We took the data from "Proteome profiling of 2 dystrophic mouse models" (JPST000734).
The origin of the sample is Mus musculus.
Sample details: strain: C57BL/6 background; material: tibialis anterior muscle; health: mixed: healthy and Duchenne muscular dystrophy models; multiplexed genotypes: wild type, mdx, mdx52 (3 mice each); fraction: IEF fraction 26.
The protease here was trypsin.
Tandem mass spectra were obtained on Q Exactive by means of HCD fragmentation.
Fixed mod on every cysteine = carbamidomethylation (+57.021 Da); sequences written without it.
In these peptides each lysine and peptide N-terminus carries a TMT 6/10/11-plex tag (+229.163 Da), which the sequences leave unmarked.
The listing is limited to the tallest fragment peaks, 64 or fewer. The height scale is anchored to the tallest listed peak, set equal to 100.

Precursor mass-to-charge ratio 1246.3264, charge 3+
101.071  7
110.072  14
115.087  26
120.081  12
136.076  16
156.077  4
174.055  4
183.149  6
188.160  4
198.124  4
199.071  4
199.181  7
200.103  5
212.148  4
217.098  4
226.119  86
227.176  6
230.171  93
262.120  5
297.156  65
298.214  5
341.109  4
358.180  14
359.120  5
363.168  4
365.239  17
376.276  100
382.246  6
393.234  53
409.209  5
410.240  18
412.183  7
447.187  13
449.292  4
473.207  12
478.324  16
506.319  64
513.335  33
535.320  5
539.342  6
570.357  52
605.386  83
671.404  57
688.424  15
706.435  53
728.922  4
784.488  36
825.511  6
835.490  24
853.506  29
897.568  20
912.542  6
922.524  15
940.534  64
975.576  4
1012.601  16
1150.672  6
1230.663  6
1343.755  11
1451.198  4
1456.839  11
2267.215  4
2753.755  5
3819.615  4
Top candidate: YLVTFSPLM(+15.99)DTQDDPQAIIIW(+31.99)DILTGHK (medium); or YLVTFSPLMDTQDDP(+15.99)QAIIIW(+31.99)DILTGHK (very low)
Neutral mass: 3735.957 Da
Ions assigned (best match):
mz,ion
101.07,imm. Q
110.07,imm. H
120.08,imm. F
136.08,imm. Y
198.12,int PQ-CO
199.18,int II-CO
200.10,int QA
226.12,int PQ
227.18,int II
230.17,intact tag
297.16,int PQA
298.21,int AII
358.18,int PLM(+15.99)
359.12,int QDD
365.24,a_1+
376.28,y_1+
393.23,b_1+
410.24,int PQAI
412.18,int DPQA
447.19,int IW(+31.99)D
449.29,y_6++
473.21,int PLM(+15.99)D
478.32,a_2+
506.32,b_2+
513.34,y_2+
570.36,y_3+
605.39,b_3+
671.40,y_4+
688.42,b_4-H2O+
706.44,b_4+
728.92,y_10++
784.49,y_5+
825.51,a_5+
835.49,b_5-H2O+
853.51,b_5+
897.57,y_6+
912.54,a_6+
922.52,b_6-H2O+
940.53,b_6+
1012.60,y_7+
1150.67,b_8+
1230.66,y_8+
1343.76,y_9+
1456.84,y_10+